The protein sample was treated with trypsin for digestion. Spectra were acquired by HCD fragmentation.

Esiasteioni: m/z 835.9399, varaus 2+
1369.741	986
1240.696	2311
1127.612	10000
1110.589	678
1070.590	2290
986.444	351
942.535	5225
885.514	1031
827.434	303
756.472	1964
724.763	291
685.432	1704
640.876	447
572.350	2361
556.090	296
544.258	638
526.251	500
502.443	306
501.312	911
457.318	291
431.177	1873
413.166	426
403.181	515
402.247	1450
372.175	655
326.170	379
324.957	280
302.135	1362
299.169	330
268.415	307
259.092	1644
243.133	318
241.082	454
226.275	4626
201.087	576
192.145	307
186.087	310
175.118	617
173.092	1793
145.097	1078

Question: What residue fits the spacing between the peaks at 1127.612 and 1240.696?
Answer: The gap comes to 113.084. The residue that fits is leucine or isoleucine (L/I), residue mass 113.084.

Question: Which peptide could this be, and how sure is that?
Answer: TAEELGQGEAIAVNLR, very strong, 99%

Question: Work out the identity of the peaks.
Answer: 145.10 a2, 173.09 b2, 175.12 y1, 186.09 int GQ, 201.09 int AE, 241.08 int EE-H2O, 243.13 int EL, 259.09 int EE, 299.17 int LGQ, 302.14 b3, 372.18 int EEL, 402.25 y3, 403.18 a4, 413.17 b4-H2O, 431.18 b4, 501.31 y4, 526.25 b5-H2O, 544.26 b5, 572.35 y5, 685.43 y6, 756.47 y7, 885.51 y8, 942.54 y9, 986.44 b10, 1070.59 y10, 1110.59 y11-NH3, 1127.61 y11, 1240.70 y12, 1369.74 y13

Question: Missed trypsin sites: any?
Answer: Missed cleavages: none.

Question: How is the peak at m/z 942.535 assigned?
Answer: It is y9 at m/z 942.535: the last 9 residues (GEAIAVNLR), charge 1+.